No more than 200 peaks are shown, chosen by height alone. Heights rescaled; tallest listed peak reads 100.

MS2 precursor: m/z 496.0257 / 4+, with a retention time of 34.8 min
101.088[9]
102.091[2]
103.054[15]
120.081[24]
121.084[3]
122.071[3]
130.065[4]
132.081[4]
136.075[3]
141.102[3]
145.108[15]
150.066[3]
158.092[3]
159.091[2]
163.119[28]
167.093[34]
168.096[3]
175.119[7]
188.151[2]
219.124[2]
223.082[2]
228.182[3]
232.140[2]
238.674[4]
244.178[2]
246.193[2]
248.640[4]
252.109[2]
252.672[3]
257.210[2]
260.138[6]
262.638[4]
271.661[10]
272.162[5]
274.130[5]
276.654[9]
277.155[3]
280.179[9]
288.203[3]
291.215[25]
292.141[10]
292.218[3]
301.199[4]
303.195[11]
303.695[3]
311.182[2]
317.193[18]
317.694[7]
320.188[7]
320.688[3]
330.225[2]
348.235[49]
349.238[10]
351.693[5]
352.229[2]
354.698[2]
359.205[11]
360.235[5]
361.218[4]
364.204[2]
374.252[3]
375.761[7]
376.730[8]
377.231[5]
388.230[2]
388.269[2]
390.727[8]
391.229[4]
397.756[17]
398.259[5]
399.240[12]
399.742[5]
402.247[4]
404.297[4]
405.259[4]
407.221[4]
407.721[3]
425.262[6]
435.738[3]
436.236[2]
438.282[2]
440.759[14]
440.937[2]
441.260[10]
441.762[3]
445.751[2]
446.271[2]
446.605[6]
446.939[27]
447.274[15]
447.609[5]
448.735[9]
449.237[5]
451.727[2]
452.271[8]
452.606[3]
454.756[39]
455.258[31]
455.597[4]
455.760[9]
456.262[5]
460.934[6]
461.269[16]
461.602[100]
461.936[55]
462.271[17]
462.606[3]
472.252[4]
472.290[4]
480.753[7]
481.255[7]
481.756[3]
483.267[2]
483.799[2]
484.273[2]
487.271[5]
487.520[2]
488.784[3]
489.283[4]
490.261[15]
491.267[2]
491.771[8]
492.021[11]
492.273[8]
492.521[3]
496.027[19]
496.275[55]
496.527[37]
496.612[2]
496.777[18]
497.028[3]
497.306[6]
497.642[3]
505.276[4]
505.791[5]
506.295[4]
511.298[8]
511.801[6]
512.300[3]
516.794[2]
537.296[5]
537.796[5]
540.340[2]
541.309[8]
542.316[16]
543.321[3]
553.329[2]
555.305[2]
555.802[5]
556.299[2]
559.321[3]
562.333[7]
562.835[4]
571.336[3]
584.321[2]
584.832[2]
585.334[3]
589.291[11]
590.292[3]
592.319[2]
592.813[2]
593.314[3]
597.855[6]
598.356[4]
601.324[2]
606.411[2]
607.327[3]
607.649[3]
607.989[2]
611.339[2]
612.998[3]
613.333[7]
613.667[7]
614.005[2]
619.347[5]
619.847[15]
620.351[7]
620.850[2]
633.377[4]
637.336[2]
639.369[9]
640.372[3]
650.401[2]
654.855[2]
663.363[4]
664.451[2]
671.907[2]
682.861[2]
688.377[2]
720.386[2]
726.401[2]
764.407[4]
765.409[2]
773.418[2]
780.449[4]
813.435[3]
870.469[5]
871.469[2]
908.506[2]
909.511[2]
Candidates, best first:
1. (+144.10)-SK(+144.10)EFQLFSSPH(+57.02)GK(+144.10)	75%
Measured neutral mass: 1980.074 Da
Peaks accounted for: 348.235 y(2), 454.756 b(5)²⁺, 455.258 b(5)²⁺ M+1, 291.215 y(1), 120.081 imm. F, 496.027 prec⁴⁺, 317.193 b(3)²⁺, 542.316 y(3), 145.108 cleaved tag, 492.021 prec-NH3⁴⁺ M+1, 349.238 y(2) M+1, 271.661 y(3)²⁺, 455.760 b(5)²⁺ M+2, 639.369 y(4), 491.771 prec-NH3⁴⁺, 511.298 b(6)²⁺, 390.727 b(4)²⁺, 492.273 prec-NH3⁴⁺ M+2, 480.753 y(7)²⁺, 317.694 b(3)²⁺ M+1, 481.255 y(7)²⁺ M+1, 320.188 y(4)²⁺, 511.801 b(6)²⁺ M+1, 456.262 b(5)²⁺ M+3, 537.296 y(8)²⁺, 272.162 y(3)²⁺ M+1, 619.347 b(8)-H2O²⁺, 537.796 y(8)²⁺ M+1, 391.229 b(4)²⁺ M+1, 407.221 y(6)²⁺, 633.377 b(3), 780.449 b(4), 543.321 y(3) M+1, 320.688 y(4)²⁺ M+1, 640.372 y(4) M+1, 292.218 y(1) M+1, 252.672 b(2)²⁺, 593.314 y(9)-NH3²⁺ M+1, 481.756 y(7)²⁺ M+2, 813.435 y(6), 121.084 imm. F M+1, 407.721 y(6)²⁺ M+1, 512.300 b(6)²⁺ M+2, 492.521 prec-NH3⁴⁺ M+3, 232.140 b(1), 592.813 y(9)-NH3²⁺, 445.751 b(5)-H2O²⁺, 330.225 y(2)-H2O, 908.506 b(5), 592.319 y(9)-H2O²⁺, 720.386 b(10)²⁺, 601.324 y(9)²⁺, 584.832 b(7)²⁺, 909.511 b(5) M+1, 354.698 y(5)-H2O²⁺, 726.401 y(5)

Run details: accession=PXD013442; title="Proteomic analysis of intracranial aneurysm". Material from Homo sapiens was analysed. Experimental condition: material: brain vessel tissue; groups in itraq mix: control and three intracranial aneurysm subgroups (pooled). The digestion used trypsin. Instrument used: LTQ Orbitrap. Fragmentation used: HCD.